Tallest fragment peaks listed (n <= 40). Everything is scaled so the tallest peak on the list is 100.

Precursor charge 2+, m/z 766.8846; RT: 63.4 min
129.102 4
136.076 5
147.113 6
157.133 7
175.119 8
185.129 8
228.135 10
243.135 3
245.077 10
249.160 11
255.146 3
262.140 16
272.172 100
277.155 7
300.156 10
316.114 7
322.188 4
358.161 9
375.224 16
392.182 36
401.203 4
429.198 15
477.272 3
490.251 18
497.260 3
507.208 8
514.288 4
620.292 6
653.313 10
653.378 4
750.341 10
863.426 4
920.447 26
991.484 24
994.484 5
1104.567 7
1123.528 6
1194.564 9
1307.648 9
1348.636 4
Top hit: LADELAGIEFSDPR (prob. 99%)
Modifications: none
Formula: C67H105N17O24
Calculated mass: 1531.7518 Da
Precursor error: +1.8 ppm
Matched intensity: 57%
Bonds covered: 9 of 13
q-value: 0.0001
Organism: Dehalobacter restrictus
Ion assignments:
- 157.133: a2
- 175.119: y1
- 185.129: b2
- 243.135: internal EL
- 245.077: internal DE
- 255.146: y2-NH3
- 272.172: y2
- 300.156: b3
- 316.114: internal ADE
- 358.161: internal DEL
- 401.203: a4
- 429.198: b4
- 750.341: y6
- 863.426: y7
- 920.447: y8
- 991.484: y9
- 1104.567: y10
- 1348.636: y12

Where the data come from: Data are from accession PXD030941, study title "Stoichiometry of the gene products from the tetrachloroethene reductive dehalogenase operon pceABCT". This one is from Dehalobacter restrictus. Digestion of the proteins employed trypsin. Fragmentation by HCD; spectra measured on Orbitrap Exploris 480.